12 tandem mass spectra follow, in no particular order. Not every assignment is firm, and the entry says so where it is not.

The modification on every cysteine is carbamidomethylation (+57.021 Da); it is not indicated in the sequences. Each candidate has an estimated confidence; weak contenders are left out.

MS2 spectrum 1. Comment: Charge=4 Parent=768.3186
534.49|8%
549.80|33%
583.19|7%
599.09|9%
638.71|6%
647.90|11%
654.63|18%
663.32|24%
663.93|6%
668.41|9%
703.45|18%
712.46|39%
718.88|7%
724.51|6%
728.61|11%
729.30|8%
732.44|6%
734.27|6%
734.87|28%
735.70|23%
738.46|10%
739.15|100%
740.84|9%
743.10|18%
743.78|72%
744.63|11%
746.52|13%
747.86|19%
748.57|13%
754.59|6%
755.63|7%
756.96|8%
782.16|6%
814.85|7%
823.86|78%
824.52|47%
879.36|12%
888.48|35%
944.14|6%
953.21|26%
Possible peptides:
1) KPENPSES[+79.9663]DTEEPTICGPTQDDFHMK with an M+1 precursor [35%]
2) KPENPS[+79.9663]ESDTEEPTICGPTQDDFHMK with an M+1 precursor [20%]
Fragment matches for the first candidate:
534.49|8% b10-H3PO4^2
549.80|33% y14^3
583.19|7% b10^2
599.09|9% b11-H3PO4^2
638.71|6% unknown
647.90|11% b11^2
654.63|18% unknown
663.32|24% unknown
663.93|6% unknown
668.41|9% y11^2
703.45|18% unknown
712.46|39% b12^2
718.88|7% unknown
724.51|6% unknown
728.61|11% unknown
729.30|8% unknown
732.44|6% unknown
734.27|6% unknown
734.87|28% unknown
735.70|23% unknown
738.46|10% unknown
739.15|100% unknown
740.84|9% unknown
743.10|18% unknown
743.78|72% precursor-H3PO4^4
744.63|11% unknown
746.52|13% unknown
747.86|19% unknown
748.57|13% unknown
754.59|6% unknown
755.63|7% unknown
756.96|8% unknown
782.16|6% unknown
814.85|7% y14-H2O^2
823.86|78% y14^2
824.52|47% unknown
879.36|12% unknown
888.48|35% y15^2
944.14|6% unknown
953.21|26% y16^2

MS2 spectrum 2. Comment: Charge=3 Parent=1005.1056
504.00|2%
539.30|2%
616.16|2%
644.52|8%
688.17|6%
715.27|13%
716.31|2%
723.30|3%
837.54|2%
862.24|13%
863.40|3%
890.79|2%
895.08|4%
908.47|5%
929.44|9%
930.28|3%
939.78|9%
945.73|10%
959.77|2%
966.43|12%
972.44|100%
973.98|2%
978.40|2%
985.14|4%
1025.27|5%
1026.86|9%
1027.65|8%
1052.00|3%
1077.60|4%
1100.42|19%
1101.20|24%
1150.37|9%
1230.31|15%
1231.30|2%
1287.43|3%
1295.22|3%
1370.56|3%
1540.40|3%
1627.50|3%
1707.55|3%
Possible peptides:
1) AGS[+79.9663]EECVFYTDEVASPLAPDLAKAS[+79.9663]PK with an M+1 precursor [98%]
Fragment matches:
504.00|2% y9^2
539.30|2% y10^2
616.16|2% b6-H3PO4
644.52|8% y12^2
688.17|6% y13^2
715.27|13% b7-H3PO4
716.31|2% b7-H3PO4 isotope
723.30|3% y14^2
837.54|2% y16^2
862.24|13% b8-H3PO4
863.40|3% unknown
890.79|2% unknown
895.08|4% y17^2
908.47|5% y9-H3PO4
929.44|9% y25-H3PO4^3
930.28|3% unknown
939.78|9% unknown
945.73|10% y18^2
959.77|2% unknown
966.43|12% unknown
972.44|100% precursor-H3PO4^3
973.98|2% unknown
978.40|2% y19-H3PO4^2
985.14|4% unknown
1025.27|5% b9-H3PO4
1026.86|9% y19^2
1027.65|8% unknown
1052.00|3% unknown
1077.60|4% y10
1100.42|19% y20^2
1101.20|24% unknown
1150.37|9% y21^2
1230.31|15% y22^2
1231.30|2% unknown
1287.43|3% unknown
1295.22|3% unknown
1370.56|3% b12-H3PO4
1540.40|3% unknown
1627.50|3% unknown
1707.55|3% b15-H2O

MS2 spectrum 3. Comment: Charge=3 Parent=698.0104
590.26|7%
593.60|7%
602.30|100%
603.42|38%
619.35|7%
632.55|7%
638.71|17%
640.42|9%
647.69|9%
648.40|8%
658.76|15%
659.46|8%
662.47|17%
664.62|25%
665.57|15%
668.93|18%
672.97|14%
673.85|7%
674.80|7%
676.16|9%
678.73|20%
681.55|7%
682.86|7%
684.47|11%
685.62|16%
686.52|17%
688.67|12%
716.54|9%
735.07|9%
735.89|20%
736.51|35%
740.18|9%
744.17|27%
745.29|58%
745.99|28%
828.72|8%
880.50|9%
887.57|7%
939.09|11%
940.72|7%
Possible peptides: no peptide assigned

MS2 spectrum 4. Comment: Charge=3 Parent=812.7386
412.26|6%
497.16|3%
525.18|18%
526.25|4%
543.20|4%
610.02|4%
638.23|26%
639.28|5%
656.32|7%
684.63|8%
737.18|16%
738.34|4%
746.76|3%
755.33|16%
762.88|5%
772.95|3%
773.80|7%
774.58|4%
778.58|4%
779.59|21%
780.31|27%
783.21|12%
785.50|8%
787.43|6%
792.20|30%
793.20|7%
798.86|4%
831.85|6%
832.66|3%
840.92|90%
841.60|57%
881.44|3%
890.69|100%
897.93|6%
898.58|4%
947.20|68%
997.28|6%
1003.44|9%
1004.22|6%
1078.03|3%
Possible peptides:
1) EGDQLIVPSEPTKS[+79.9663]PESVTLTK with an M+1 precursor [55%]
2) EGDQLIVPSEPTKSPES[+79.9663]VTLTK with an M+1 precursor [15%]
3) EGDQLIVPSEPTKSPESVT[+79.9663]LTK with an M+1 precursor [5%]
4) EGDQLIVPSEPTKSPESVTLT[+79.9663]K with an M+1 precursor [5%]
Fragment matches for the first candidate:
412.26|6% unknown
497.16|3% unknown
525.18|18% b5-H2O
526.25|4% unknown
543.20|4% b5
610.02|4% unknown
638.23|26% b6-H2O
639.28|5% unknown
656.32|7% b6
684.63|8% y12^2
737.18|16% b7-H2O or y21-H3PO4^3
738.34|4% unknown
746.76|3% unknown
755.33|16% b7
762.88|5% unknown
772.95|3% unknown
773.80|7% unknown
774.58|4% unknown
778.58|4% unknown
779.59|21% unknown
780.31|27% unknown
783.21|12% unknown
785.50|8% unknown
787.43|6% unknown
792.20|30% y15-H3PO4^2 or y14^2
793.20|7% unknown
798.86|4% unknown
831.85|6% unknown
832.66|3% unknown
840.92|90% y15^2
841.60|57% unknown
881.44|3% unknown
890.69|100% y16^2
897.93|6% y17-H3PO4^2
898.58|4% unknown
947.20|68% y17^2
997.28|6% unknown
1003.44|9% y18^2
1004.22|6% unknown
1078.03|3% unknown

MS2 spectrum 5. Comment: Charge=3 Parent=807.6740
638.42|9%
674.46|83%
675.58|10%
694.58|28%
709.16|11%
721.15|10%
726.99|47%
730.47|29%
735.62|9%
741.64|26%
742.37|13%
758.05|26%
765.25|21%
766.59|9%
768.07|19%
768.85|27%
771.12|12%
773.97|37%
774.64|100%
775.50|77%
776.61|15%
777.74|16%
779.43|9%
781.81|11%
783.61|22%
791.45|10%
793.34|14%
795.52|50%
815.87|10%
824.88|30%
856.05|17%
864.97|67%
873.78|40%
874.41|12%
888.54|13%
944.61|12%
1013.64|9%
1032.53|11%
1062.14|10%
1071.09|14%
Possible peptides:
1) RNSEGSEAS[+79.9663]CTEGSLTPSLDSR with an M+1 precursor [25%]
2) RNSEGSEASCT[+79.9663]EGSLTPSLDSR with an M+1 precursor [20%]
3) RNSEGS[+79.9663]EASCTEGSLTPSLDSR with an M+1 precursor [15%]
4) RNS[+79.9663]EGSEASCTEGSLTPSLDSR with an M+1 precursor [15%]
Fragment matches for the first candidate:
638.42|9% unknown
674.46|83% y6
675.58|10% y6 isotope
694.58|28% unknown
709.16|11% unknown
721.15|10% unknown
726.99|47% unknown
730.47|29% unknown
735.62|9% unknown
741.64|26% unknown
742.37|13% b7-H2O
758.05|26% unknown
765.25|21% unknown
766.59|9% unknown
768.07|19% unknown
768.85|27% unknown
771.12|12% unknown
773.97|37% unknown
774.64|100% unknown
775.50|77% unknown
776.61|15% unknown
777.74|16% unknown
779.43|9% unknown
781.81|11% unknown
783.61|22% unknown
791.45|10% unknown
793.34|14% unknown
795.52|50% y14^2
815.87|10% unknown
824.88|30% b16-H3PO4^2
856.05|17% unknown
864.97|67% b16-H2O^2
873.78|40% b16^2 or b17-H3PO4^2
874.41|12% unknown
888.54|13% y8
944.61|12% unknown
1013.64|9% unknown
1032.53|11% y10
1062.14|10% unknown
1071.09|14% unknown

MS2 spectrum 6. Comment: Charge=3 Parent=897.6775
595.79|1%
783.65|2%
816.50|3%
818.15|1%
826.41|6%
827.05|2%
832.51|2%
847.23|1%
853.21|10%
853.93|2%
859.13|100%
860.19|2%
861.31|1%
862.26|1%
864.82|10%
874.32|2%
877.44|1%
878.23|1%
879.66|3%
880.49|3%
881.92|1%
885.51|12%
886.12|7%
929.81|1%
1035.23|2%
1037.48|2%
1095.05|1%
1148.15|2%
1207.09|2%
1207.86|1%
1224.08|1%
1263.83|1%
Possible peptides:
1) QN[+0.9840]GSNDS[+79.9663]DRYS[+79.9663]DNDEDSKIELK with an M+1 precursor [70%]
2) QNGSN[+0.9840]DS[+79.9663]DRYS[+79.9663]DNDEDSKIELK with an M+1 precursor [5%]
Fragment matches for the first candidate:
595.79|1% unknown
783.65|2% unknown
816.50|3% unknown
818.15|1% unknown
826.41|6% unknown
827.05|2% unknown
832.51|2% y7
847.23|1% unknown
853.21|10% unknown
853.93|2% unknown
859.13|100% unknown
860.19|2% unknown
861.31|1% unknown
862.26|1% unknown
864.82|10% precursor-H3PO4^3
874.32|2% unknown
877.44|1% unknown
878.23|1% unknown
879.66|3% unknown
880.49|3% unknown
881.92|1% unknown
885.51|12% unknown
886.12|7% unknown
929.81|1% unknown
1035.23|2% unknown
1037.48|2% unknown
1095.05|1% unknown
1148.15|2% unknown
1207.09|2% unknown
1207.86|1% unknown
1224.08|1% unknown
1263.83|1% unknown

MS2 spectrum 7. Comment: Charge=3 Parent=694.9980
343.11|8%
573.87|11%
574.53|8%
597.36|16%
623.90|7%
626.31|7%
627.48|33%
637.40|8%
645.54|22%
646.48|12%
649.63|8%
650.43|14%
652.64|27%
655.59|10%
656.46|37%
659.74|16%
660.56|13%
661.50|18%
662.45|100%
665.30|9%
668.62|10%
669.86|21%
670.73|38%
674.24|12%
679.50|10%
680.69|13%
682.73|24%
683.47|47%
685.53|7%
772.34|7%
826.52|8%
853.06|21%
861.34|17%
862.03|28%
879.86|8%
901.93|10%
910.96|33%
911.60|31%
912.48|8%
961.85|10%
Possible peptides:
1) CTVCNEATPIKT[+79.9663]PPTGKK with an M+1 precursor [90%]
2) CTVCNEAT[+79.9663]PIKTPPTGKK with an M+1 precursor [5%]
Fragment matches for the first candidate:
343.11|8% b3-H2O
573.87|11% y10^2 or b10^2
574.53|8% unknown
597.36|16% unknown
623.90|7% unknown
626.31|7% unknown
627.48|33% y6
637.40|8% unknown
645.54|22% unknown
646.48|12% unknown
649.63|8% unknown
650.43|14% unknown
652.64|27% unknown
655.59|10% unknown
656.46|37% unknown
659.74|16% y12^2
660.56|13% unknown
661.50|18% unknown
662.45|100% precursor-H3PO4^3
665.30|9% unknown
668.62|10% unknown
669.86|21% unknown
670.73|38% unknown
674.24|12% unknown
679.50|10% b12-H3PO4^2
680.69|13% unknown
682.73|24% unknown
683.47|47% unknown
685.53|7% unknown
772.34|7% y14-H2O^2
826.52|8% unknown
853.06|21% unknown
861.34|17% y15^2
862.03|28% unknown
879.86|8% unknown
901.93|10% unknown
910.96|33% y16^2
911.60|31% unknown
912.48|8% unknown
961.85|10% y17^2

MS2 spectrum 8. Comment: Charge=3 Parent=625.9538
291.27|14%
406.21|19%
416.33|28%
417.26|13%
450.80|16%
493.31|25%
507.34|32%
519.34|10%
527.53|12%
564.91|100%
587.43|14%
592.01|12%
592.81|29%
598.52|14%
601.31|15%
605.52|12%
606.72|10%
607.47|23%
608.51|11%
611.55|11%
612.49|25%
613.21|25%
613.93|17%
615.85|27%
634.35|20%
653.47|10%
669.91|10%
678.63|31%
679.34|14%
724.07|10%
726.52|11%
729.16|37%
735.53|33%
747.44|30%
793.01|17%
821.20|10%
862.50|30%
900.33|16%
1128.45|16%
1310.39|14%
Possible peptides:
1) GDKQVEY[+79.9663]LDLDLDSGK with an M+1 precursor [99%]
Fragment matches:
291.27|14% y3
406.21|19% y4
416.33|28% unknown
417.26|13% unknown
450.80|16% b7^2
493.31|25% unknown
507.34|32% b8^2
519.34|10% y5
527.53|12% unknown
564.91|100% b9^2
587.43|14% unknown
592.01|12% unknown
592.81|29% unknown
598.52|14% unknown
601.31|15% unknown
605.52|12% unknown
606.72|10% unknown
607.47|23% unknown
608.51|11% unknown
611.55|11% unknown
612.49|25% b10-H2O^2
613.21|25% unknown
613.93|17% unknown
615.85|27% unknown
634.35|20% y6
653.47|10% unknown
669.91|10% b11-H2O^2
678.63|31% b11^2
679.34|14% unknown
724.07|10% y12^2
726.52|11% b12-H2O^2
729.16|37% unknown
735.53|33% b12^2
747.44|30% y7
793.01|17% b13^2
821.20|10% unknown
862.50|30% y8
900.33|16% b7
1128.45|16% b9
1310.39|14% unknown

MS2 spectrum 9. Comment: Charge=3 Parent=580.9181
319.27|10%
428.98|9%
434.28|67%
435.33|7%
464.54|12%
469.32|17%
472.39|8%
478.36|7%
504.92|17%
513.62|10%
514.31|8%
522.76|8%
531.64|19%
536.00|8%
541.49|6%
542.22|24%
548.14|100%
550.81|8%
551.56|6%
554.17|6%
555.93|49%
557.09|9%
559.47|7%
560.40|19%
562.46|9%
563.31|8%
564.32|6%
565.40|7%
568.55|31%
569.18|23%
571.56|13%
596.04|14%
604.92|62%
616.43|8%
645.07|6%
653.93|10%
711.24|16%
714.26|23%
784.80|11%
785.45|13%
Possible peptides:
1) S[+79.9663]RTASLTSAAS[+79.9663]IDGSR with an M+1 precursor [25%]
2) SRTAS[+79.9663]LTSAAS[+79.9663]IDGSR with an M+1 precursor [25%]
3) SRT[+79.9663]ASLTSAAS[+79.9663]IDGSR with an M+1 precursor [10%]
4) SRTASLT[+79.9663]SAAS[+79.9663]IDGSR with an M+1 precursor [10%]
Fragment matches for the first candidate:
319.27|10% y3
428.98|9% y8^2
434.28|67% y4
435.33|7% y4 isotope
464.54|12% unknown
469.32|17% b9-H2O^2
472.39|8% y9^2
478.36|7% unknown
504.92|17% b10-H2O^2
513.62|10% unknown
514.31|8% unknown
522.76|8% y10^2
531.64|19% unknown
536.00|8% unknown
541.49|6% unknown
542.22|24% unknown
548.14|100% precursor-H3PO4^3
550.81|8% unknown
551.56|6% unknown
554.17|6% unknown
555.93|49% unknown
557.09|9% unknown
559.47|7% unknown
560.40|19% unknown
562.46|9% unknown
563.31|8% unknown
564.32|6% unknown
565.40|7% b5-H2O
568.55|31% unknown
569.18|23% unknown
571.56|13% unknown
596.04|14% unknown
604.92|62% b12-H3PO4^2
616.43|8% y6-H3PO4
645.07|6% unknown
653.93|10% b12^2
711.24|16% b13^2
714.26|23% y6
784.80|11% unknown
785.45|13% y7

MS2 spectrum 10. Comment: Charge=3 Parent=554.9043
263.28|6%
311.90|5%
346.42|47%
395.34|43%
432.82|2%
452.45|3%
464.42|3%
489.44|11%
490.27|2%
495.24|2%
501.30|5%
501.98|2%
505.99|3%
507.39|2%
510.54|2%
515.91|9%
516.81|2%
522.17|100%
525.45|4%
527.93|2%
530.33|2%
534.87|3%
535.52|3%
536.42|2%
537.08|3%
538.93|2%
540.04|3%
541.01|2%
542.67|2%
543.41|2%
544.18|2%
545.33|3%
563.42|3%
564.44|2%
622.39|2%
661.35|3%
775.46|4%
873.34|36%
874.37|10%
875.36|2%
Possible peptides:
1) ARHDT[+79.9663]PDPS[+79.9663]PPRR with an M+1 precursor [99%]
Fragment matches:
263.28|6% y4^2
311.90|5% unknown
346.42|47% y6-H3PO4^2
395.34|43% y6^2
432.82|2% unknown
452.45|3% unknown
464.42|3% unknown
489.44|11% unknown
490.27|2% unknown
495.24|2% unknown
501.30|5% y8^2
501.98|2% unknown
505.99|3% unknown
507.39|2% unknown
510.54|2% unknown
515.91|9% unknown
516.81|2% unknown
522.17|100% precursor-H3PO4^3
525.45|4% y4
527.93|2% unknown
530.33|2% unknown
534.87|3% unknown
535.52|3% unknown
536.42|2% unknown
537.08|3% unknown
538.93|2% unknown
540.04|3% unknown
541.01|2% unknown
542.67|2% unknown
543.41|2% unknown
544.18|2% unknown
545.33|3% unknown
563.42|3% b5-H3PO4
564.44|2% unknown
622.39|2% unknown
661.35|3% b5
775.46|4% b7-H3PO4
873.34|36% b7
874.37|10% b7 isotope
875.36|2% unknown

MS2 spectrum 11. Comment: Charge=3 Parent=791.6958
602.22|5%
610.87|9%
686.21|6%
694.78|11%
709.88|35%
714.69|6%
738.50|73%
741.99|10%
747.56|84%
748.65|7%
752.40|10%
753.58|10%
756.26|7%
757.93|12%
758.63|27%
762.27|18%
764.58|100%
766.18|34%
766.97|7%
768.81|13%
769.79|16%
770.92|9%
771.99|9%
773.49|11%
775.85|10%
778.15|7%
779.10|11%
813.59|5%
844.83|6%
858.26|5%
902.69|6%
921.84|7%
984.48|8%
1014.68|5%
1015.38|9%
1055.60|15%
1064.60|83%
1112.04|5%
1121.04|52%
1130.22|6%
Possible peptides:
1) QGSEDS[+79.9663]PRGPEPAPVGEEEVLL with an M+1 precursor [70%]
2) QGS[+79.9663]EDSPRGPEPAPVGEEEVLL with an M+1 precursor [20%]
Fragment matches for the first candidate:
602.22|5% unknown
610.87|9% b11^2
686.21|6% unknown
694.78|11% b13^2 or b14-H3PO4^2
709.88|35% unknown
714.69|6% unknown
738.50|73% unknown
741.99|10% unknown
747.56|84% unknown
748.65|7% unknown
752.40|10% unknown
753.58|10% unknown
756.26|7% unknown
757.93|12% unknown
758.63|27% unknown
762.27|18% unknown
764.58|100% unknown
766.18|34% unknown
766.97|7% unknown
768.81|13% unknown
769.79|16% unknown
770.92|9% unknown
771.99|9% unknown
773.49|11% unknown
775.85|10% unknown
778.15|7% unknown
779.10|11% unknown
813.59|5% unknown
844.83|6% y16^2
858.26|5% unknown
902.69|6% unknown
921.84|7% unknown
984.48|8% y9
1014.68|5% unknown
1015.38|9% b20-H3PO4^2 or b19^2
1055.60|15% y10
1064.60|83% b20^2
1112.04|5% b21-H2O^2
1121.04|52% b21^2
1130.22|6% unknown

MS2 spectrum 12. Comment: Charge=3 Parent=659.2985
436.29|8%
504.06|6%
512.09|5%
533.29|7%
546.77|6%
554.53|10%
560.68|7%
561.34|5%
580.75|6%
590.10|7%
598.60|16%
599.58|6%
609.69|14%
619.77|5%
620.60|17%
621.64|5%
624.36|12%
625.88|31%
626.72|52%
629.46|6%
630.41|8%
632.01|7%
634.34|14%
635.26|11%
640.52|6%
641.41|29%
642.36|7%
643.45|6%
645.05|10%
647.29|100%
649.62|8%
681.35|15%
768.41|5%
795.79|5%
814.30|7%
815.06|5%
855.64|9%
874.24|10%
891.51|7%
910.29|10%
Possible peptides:
1) NNS[+79.9663]DSAKLPISSGSTSSSR with an M+1 precursor [45%]
2) NNSDS[+79.9663]AKLPISSGSTSSSR with an M+1 precursor [40%]
Fragment matches for the first candidate:
436.29|8% y4
504.06|6% unknown
512.09|5% b10-H3PO4^2
533.29|7% y11^2
546.77|6% unknown
554.53|10% unknown
560.68|7% unknown
561.34|5% unknown
580.75|6% unknown
590.10|7% y12^2
598.60|16% unknown
599.58|6% unknown
609.69|14% unknown
619.77|5% unknown
620.60|17% unknown
621.64|5% unknown
624.36|12% y6
625.88|31% unknown
626.72|52% precursor-H3PO4^3
629.46|6% unknown
630.41|8% unknown
632.01|7% unknown
634.34|14% unknown
635.26|11% unknown
640.52|6% unknown
641.41|29% unknown
642.36|7% unknown
643.45|6% unknown
645.05|10% y13-H2O^2
647.29|100% unknown
649.62|8% unknown
681.35|15% y7
768.41|5% y8
795.79|5% unknown
814.30|7% unknown
815.06|5% unknown
855.64|9% y9
874.24|10% y17^2
891.51|7% unknown
910.29|10% b8

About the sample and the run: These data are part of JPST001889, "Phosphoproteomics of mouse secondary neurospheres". The sample comes from Mus musculus. The protein sample was treated with trypsin for digestion. What were the spectra measured on? LTQ Orbitrap. Expect fragment mass errors of up to 0.5 m/z.